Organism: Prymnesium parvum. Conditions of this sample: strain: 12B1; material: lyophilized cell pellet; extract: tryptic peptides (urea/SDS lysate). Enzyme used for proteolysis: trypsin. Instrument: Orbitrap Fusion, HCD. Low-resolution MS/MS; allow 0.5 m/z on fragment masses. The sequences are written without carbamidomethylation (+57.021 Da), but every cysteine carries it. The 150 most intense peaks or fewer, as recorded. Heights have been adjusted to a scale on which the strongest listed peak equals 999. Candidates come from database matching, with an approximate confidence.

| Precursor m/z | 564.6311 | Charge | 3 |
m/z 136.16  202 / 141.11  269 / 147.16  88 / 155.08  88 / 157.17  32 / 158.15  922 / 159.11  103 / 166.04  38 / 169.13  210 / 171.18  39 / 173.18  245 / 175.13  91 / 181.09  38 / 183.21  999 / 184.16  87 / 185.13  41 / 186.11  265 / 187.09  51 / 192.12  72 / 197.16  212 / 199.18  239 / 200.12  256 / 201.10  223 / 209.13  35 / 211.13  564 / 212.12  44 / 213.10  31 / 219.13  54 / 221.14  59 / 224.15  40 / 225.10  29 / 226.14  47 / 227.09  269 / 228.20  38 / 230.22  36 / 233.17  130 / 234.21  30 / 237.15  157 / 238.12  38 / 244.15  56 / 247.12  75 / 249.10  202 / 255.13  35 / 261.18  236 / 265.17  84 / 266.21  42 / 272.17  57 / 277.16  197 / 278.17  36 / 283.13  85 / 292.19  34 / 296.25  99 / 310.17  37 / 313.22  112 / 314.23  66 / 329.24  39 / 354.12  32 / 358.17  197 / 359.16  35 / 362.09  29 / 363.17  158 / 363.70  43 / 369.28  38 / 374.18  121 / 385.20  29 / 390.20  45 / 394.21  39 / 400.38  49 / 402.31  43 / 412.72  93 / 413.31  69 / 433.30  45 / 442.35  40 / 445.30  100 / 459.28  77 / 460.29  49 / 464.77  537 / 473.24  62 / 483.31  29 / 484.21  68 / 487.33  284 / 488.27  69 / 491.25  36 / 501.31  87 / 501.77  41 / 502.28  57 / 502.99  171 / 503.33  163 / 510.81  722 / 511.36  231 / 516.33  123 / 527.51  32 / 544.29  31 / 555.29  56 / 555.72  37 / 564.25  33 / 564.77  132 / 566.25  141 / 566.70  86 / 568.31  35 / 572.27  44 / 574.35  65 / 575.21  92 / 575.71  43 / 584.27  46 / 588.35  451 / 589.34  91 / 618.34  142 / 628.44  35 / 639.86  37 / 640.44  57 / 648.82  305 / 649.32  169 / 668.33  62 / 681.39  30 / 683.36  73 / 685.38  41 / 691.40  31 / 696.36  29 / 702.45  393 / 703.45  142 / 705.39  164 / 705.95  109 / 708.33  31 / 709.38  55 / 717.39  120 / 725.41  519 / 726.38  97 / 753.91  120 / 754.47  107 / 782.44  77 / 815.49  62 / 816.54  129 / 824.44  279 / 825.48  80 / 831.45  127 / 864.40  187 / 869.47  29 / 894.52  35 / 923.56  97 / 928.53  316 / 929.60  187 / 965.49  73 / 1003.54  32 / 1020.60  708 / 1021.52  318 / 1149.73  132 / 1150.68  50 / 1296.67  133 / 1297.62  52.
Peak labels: y2 = 272.17; y4 = 501.31; y5 = 588.35; y6 = 725.41; y6^2 = 363.17; y7 = 824.44; y7^2 = 412.72; y8 = 923.56; y9 = 1020.60; y9^2 = 510.81; y10 = 1149.73; y10^2 = 575.21; y11 = 1296.67; y11^2 = 648.82; y12^2 = 705.39; y13^2 = 753.91; b2 = 186.11; b3 = 283.13; y4-18 = 483.31; y6-17 = 708.33; b2-17 = 169.13; b3-18 = 265.17; a2 = 158.15; y5 iso1 = 589.34; y6 iso1 = 726.38; y7 iso1 = 825.48; y9 iso1 = 1021.52; y10 iso1 = 1150.68; y11 iso1 = 1297.62
Peptide call: NAPLFEPVVHSTQRP (confidence 99%)
Modified residues: none
Chemical formula: C76H118N22O22
Monoisotopic mass: 1690.8791 Da
Mass error: -4.5 ppm
Cleavages seen: 11 of 14
Taxon: Prymnesium parvum